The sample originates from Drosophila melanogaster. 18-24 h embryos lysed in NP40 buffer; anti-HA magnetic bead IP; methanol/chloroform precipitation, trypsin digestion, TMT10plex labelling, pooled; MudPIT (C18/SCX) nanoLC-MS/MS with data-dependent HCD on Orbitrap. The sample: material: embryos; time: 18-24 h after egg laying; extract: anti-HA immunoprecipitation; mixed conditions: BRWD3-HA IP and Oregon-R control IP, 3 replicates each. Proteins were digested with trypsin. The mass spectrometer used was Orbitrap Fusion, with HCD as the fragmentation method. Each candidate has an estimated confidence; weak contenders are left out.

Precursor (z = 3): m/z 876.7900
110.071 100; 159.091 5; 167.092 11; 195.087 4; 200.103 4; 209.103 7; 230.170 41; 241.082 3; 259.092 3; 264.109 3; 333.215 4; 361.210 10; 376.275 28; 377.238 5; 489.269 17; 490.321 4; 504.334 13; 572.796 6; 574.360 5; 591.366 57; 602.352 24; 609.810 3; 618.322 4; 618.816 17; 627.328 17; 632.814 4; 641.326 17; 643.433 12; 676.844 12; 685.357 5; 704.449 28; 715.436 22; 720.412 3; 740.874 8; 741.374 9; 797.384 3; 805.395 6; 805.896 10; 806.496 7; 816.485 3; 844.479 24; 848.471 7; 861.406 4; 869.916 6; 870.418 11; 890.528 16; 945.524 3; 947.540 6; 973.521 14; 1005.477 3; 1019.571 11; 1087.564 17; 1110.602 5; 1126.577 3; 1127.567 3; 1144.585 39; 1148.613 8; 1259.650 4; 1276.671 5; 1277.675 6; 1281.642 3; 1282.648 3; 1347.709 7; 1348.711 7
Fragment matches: immonium H at 110.071 | immonium W at 159.091 | internal GH-CO at 167.092 | internal GH at 195.087 | internal AQ at 200.103 | internal HA at 209.103 | cleaved tag at 230.170 | internal EE-H2O at 241.082 | internal EE at 259.092 | a1 at 333.215 | b1 at 361.210 | y1 at 376.275 | b2 at 489.269 | y2 at 504.334 | a3 at 574.360 | y3 at 591.366 | b3 at 602.352 | b9-NH3^2 at 632.814 | b9^2 at 641.326 | b10^2 at 676.844 | y4 at 704.449 | b4 at 715.436 | b11^2 at 740.874 | b11^2 iso1 at 741.374 | b12^2 at 805.395 | b12^2 iso1 at 805.896 | a5 at 816.485 | b5 at 844.479 | b13-NH3^2 at 861.406 | b13^2 at 869.916 | b13^2 iso1 at 870.418 | y5 at 890.528 | a6 at 945.524 | b6 at 973.521 | y6 at 1019.571 | b7 at 1087.564 | b8-H2O at 1126.577 | b8-NH3 at 1127.567 | b8 at 1144.585 | y7 at 1148.613 | y8-NH3 at 1259.650 | y8 at 1276.671 | y8 iso1 at 1277.675 | b9 at 1281.642 | b9 iso1 at 1282.648 | y9 at 1347.709 | y9 iso1 at 1348.711
Possible peptides:
  (tmt)-MQLLEENGHAQEEWISQK(tmt) | confident
PTMs: a TMT 6/10/11-plex tag on the N-terminus and a TMT 6/10/11-plex tag on K18 | Calculated monoisotopic mass: 2627.3419 Da | Error: +2.4 ppm | Intensity explained: 86% | Order not shown by the fragments: none